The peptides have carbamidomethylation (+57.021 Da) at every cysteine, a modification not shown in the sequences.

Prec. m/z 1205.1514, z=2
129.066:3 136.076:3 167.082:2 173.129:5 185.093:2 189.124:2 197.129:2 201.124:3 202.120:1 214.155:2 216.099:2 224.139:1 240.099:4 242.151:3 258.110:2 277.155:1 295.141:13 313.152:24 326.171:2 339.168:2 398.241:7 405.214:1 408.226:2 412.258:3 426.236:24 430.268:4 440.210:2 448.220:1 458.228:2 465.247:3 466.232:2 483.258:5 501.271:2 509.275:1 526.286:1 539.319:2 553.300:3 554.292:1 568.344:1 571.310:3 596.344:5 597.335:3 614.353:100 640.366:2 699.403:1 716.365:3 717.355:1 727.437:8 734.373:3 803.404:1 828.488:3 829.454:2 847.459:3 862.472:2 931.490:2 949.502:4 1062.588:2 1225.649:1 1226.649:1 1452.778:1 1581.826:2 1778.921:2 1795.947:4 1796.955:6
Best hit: SLEQLYLSYNKLETLPSQLGL, 99%
Modifications: none | Molecular formula: C110H177N25O35 | Theoretical neutral mass: 2408.2839 Da | Intensity explained: 81% | Bonds covered: 11 of 20 | Protein match: Volume-regulated anion channel subunit LRRC8E (LRRC8E, Q6NSJ5) | Protein positions: 654-674 | Neutral mass: 2408.288 Da | Residues the ladder does not order: S1-L2, E3-Q4, S8-L12, P16-S17, Q18-L19, G20-L21
Labelled peaks: 136.076 is imm Y, 167.082 is internal-PS-H2O, 173.129 is a2, 185.093 is internal-PS, 189.124 is y2, 201.124 is b2, 214.155 is internal-QL-CO, 216.099 is internal-SQ, 240.099 is internal-EQ-H2O, 242.151 is internal-QL, 258.110 is internal-EQ, 277.155 is internal-LY, 295.141 is internal-PSQ-H2O, 313.152 is internal-PSQ, 405.214 is internal-QLY, 412.258 is y4-H2O, 426.236 is internal-LPSQ, 430.268 is y4, 458.228 is b4, 483.258 is internal-PSQLG, 553.300 is b5-H2O, 571.310 is b5, 596.344 is y6-H2O, 614.353 is y6, 716.365 is b6-H2O, 727.437 is y7, 734.373 is b6, 828.488 is y8, 829.454 is b7-H2O, 847.459 is b7, 1452.778 is b12, 1581.826 is b13, 1778.921 is b15-NH3, 1795.947 is b15, 1796.955 is b15 M+1

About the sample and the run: Source species: Homo sapiens. Spectra were acquired by HCD fragmentation.